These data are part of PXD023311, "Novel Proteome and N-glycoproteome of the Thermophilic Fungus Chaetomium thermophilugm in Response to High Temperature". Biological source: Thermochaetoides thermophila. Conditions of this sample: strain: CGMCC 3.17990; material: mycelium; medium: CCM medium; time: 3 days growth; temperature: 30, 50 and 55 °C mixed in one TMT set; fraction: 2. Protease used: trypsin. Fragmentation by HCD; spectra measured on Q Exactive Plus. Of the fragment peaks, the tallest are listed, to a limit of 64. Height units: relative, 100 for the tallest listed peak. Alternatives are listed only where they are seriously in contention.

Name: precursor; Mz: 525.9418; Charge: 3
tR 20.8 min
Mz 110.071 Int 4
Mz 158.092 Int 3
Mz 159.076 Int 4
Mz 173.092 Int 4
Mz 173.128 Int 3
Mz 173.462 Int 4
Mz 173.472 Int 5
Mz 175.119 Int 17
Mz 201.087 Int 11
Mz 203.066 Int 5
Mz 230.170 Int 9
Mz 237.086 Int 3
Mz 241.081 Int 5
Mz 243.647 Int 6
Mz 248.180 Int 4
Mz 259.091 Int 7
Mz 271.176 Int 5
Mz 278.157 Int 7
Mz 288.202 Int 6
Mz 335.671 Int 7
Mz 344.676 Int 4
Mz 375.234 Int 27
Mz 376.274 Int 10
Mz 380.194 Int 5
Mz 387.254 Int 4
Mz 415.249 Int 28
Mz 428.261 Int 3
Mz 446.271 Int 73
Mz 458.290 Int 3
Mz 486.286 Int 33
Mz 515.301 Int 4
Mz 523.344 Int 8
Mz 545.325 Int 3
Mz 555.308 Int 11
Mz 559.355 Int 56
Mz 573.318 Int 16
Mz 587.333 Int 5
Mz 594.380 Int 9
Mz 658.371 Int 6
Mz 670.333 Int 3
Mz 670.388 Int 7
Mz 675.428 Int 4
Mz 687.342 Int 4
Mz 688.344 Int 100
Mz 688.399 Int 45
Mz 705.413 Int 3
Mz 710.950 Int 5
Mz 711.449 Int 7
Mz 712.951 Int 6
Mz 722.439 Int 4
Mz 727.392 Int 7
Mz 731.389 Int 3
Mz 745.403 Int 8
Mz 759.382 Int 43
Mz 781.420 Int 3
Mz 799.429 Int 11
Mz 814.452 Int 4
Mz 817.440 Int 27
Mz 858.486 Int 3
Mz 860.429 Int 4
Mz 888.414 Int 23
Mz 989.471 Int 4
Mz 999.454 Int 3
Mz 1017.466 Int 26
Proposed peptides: {"[TMT6plex]-GGAASDAEEIASLR": "99%"}
Elemental formula: C62[13C]4H111N18[15N]O25; Monoisotopic mass: 1574.8103 Da; Error: -4.3 ppm; Cleavages seen: 11 of 13; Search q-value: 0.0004; From protein: Nucleoporin NUP170 (NUP170, G0S7B6); Organism: Chaetomium thermophilum; Measured neutral mass: 1574.804 Da
Ion assignments:
y1-NH3+: 158.092
int. AS: 159.076
int. AE-CO: 173.092
y1+: 175.119
int. AE: 201.087
int. SD: 203.066
whole tag: 230.170
int. EE-H2O: 241.081
int. EE: 259.091
y2-NH3+: 271.176
y2+: 288.202
y3+: 375.234
a3+: 387.254
b3+: 415.249
y4-H2O+: 428.261
y4+: 446.271
a4+: 458.290
b4+: 486.286
a5+: 545.325
b5-H2O+: 555.308
y5+: 559.355
b5+: 573.318
b6-H2O+: 670.333
y6-H2O+: 670.388
b6+: 688.344
y6+: 688.399
a7+: 731.389
b7+: 759.382
y7-H2O+: 799.429
y7+: 817.440
a9+: 989.471
b9-H2O+: 999.454
b9+: 1017.466